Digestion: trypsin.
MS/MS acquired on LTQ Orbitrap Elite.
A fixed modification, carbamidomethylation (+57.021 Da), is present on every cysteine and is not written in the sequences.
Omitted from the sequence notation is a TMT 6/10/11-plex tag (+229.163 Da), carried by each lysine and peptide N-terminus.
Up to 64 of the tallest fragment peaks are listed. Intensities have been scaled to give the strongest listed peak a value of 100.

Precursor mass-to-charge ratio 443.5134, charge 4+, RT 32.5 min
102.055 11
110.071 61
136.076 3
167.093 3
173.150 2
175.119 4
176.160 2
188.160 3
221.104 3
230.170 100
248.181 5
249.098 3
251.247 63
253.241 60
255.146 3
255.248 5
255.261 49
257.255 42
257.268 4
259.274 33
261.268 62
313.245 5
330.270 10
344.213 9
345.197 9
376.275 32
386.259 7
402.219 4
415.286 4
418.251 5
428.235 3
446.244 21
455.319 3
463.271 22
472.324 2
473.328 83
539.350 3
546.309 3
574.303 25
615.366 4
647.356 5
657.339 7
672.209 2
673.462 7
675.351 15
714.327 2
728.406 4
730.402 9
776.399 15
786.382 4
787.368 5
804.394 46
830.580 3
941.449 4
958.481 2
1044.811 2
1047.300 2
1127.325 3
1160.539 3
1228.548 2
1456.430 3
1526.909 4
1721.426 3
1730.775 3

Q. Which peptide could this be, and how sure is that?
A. {"DTQTEHKPK": "secure, 99%"}

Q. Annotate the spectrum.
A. 102.055 = E immonium | 110.071 = H immonium | 230.170 = intact tag | 345.197 = b1 | 376.275 = y1 | 418.251 = a2 | 428.235 = b2-H2O | 446.244 = b2 | 455.319 = y2-H2O | 473.328 = y2 | 546.309 = a3 | 574.303 = b3 | 647.356 = a4 | 657.339 = b4-H2O | 675.351 = b4 | 776.399 = a5 | 786.382 = b5-H2O | 787.368 = b5-NH3 | 804.394 = b5 | 830.580 = y3 | 941.449 = b6

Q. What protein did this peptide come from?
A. Hydrocephalus-inducing protein (MGAL_10B001985, A0A8B6ER63), residues 1641 to 1649.

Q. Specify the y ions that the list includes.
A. y1, y2 and y3.

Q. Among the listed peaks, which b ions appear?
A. b1, b2, b3, b4, b5 and b6.